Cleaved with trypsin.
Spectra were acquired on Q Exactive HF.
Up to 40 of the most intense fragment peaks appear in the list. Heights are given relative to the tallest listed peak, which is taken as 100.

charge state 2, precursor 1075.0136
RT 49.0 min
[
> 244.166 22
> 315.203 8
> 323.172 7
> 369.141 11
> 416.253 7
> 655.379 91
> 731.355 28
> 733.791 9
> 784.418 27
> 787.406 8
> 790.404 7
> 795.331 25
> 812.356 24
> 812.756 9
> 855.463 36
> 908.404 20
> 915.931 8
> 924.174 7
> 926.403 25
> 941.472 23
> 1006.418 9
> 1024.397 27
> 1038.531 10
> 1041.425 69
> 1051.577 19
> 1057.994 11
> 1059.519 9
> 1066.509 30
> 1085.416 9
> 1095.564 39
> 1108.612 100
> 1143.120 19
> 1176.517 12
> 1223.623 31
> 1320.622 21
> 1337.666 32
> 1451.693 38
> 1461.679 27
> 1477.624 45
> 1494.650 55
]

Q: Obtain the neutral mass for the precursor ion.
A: Taking the proton mass 1.00728 off the m/z and then multiplying by 2 gives 2148.013 Da.

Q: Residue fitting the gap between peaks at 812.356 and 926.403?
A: The gap amounts to 114.047; the matching residue is asparagine (N) at residue mass 114.043.

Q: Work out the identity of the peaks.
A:
244.166  y2+ +PK
315.203  y3+ +A
416.253  y4+ +T
655.379  y7+ +PAA
784.418  y8+ +E
855.463  y9+ +A
1051.577  y11+ +PV
1108.612  y12+ +G
1223.623  y13+ +D
1337.666  y14+ +N
1451.693  y15+ +N
790.404  y16++ +K
369.141  b4+
812.356  b8+
926.403  b9+ +N
1041.425  b10+ +D
1494.650  b15+
1320.622  y14-NH3+
795.331  b8-NH3+
908.404  b9-H2O+
1024.397  b10-NH3+
1477.624  b15-NH3+
1066.509  precursor-NH3++

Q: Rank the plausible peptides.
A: [Gln->pyro-Glu]-QGAESNKNNDGPVAEPAATAPK - confident

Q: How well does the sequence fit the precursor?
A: Using the theoretical m/z of 1075.0114, one obtains an error of +2.0 ppm.

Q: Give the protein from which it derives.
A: HTH La-type RNA-binding domain-containing protein (TGRH88_082300, A0A7J6K4M3, Toxoplasma gondii), residues 500 to 521.

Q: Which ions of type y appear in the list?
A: y2, y3, y4, y7, y8, y9, y11, y12, y13, y14, y15 and y16.